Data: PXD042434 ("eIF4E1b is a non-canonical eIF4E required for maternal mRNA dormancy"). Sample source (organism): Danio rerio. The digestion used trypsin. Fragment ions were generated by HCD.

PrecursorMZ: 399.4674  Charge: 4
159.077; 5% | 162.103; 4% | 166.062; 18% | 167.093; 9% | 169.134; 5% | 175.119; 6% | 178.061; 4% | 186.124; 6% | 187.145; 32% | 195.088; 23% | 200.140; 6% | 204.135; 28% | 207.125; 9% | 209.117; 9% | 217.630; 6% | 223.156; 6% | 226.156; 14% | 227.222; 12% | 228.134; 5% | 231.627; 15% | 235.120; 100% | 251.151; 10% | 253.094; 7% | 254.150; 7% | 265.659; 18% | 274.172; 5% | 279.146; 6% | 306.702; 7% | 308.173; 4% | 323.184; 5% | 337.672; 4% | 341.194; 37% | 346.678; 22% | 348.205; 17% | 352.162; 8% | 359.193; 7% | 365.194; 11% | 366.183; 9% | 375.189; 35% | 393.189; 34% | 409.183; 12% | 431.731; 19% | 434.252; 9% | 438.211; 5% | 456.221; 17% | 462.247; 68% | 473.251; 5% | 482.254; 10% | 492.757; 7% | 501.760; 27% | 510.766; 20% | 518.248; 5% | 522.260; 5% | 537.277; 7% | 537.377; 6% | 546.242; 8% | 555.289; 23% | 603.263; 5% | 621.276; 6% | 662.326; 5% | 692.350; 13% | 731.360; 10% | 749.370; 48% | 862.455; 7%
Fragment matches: [(204.135, "y2+"), (341.194, "y3+"), (456.221, "y4+"), (555.289, "y5+"), (692.350, "y6+"), (346.678, "y6++"), (749.370, "y7+"), (375.189, "y7++"), (862.455, "y8+"), (431.731, "y8++"), (482.254, "y9++"), (510.766, "y10++"), (235.120, "b2+"), (348.205, "b3+"), (462.247, "b4+"), (231.627, "b4++"), (186.124, "y2-H2O+"), (323.184, "y3-H2O+"), (438.211, "y4-H2O+"), (537.277, "y5-H2O+"), (337.672, "y6-H2O++"), (731.360, "y7-H2O+"), (366.183, "y7-H2O++"), (473.251, "y9-H2O++"), (501.760, "y10-H2O++"), (207.125, "a2+"), (434.252, "a4+"), (159.077, "internal GT"), (167.093, "internal GH-CO"), (195.088, "internal GH"), (200.140, "internal LN-CO"), (223.156, "internal HL-CO"), (228.134, "internal LN"), (251.151, "internal HL"), (253.094, "internal DH"), (308.173, "internal IGH"), (352.162, "internal HVD"), (365.194, "internal HLN"), (409.183, "internal GHVD")]
Candidate sequences:
1) PHLNIGTIGHVDHGK 0.99
Modifications: none
Molecular formula: C70H111N23O20
Error: +1.8 ppm
Explained intensity: 74%
Backbone bonds with an ion: 12 of 14
Protein match: Elongation factor Tu (tufm, Q5BJ17)
Neutral mass: 1593.840 Da